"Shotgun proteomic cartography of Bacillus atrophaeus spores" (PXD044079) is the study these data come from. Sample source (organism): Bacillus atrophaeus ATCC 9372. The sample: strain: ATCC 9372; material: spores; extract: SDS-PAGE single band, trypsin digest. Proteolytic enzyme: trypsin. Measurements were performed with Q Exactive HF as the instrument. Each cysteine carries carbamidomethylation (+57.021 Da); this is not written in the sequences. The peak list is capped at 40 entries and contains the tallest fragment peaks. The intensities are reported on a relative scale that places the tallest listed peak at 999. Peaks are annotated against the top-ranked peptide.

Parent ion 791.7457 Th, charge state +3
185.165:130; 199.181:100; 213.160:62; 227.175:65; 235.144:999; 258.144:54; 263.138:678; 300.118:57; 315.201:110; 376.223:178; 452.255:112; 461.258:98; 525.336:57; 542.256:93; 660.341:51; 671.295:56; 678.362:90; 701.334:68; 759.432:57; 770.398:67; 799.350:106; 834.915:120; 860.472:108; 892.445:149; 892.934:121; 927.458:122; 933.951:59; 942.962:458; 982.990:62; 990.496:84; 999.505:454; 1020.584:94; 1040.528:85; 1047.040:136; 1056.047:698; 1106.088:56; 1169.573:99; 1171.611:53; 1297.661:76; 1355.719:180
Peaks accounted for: int VI-CO at 185.165, int IL-CO at 199.181, int VI at 213.160, int IL at 227.175, a2 at 235.144, y2-H2O at 258.144, b2 at 263.138, b3 at 376.223, y4 at 542.256, y5 at 671.295, y12^2+ at 770.398, y6 at 799.350, y13^2+ at 834.915, y14^2+ at 892.445, y7 at 927.458, y15-H2O^2+ at 933.951, y15^2+ at 942.962, y16-H2O^2+ at 990.496, y16^2+ at 999.505, y8 at 1040.528, y17-H2O^2+ at 1047.040, y17^2+ at 1056.047, y9 at 1169.573, y10 at 1297.661
ID: YVILTDEELKELKQEHEEK
Estimated confidence: confident
PTMs: none; Chemical formula: C105H169N25O37; Calculated mass: 2372.2111 Da; Explained intensity: 79%; Bond coverage: 13 of 18; Protein's organism: Bacillus atrophaeus; Neutral mass: 2372.215 Da; Order not shown by the fragments: Y1-V2, E8-L9, H16-K19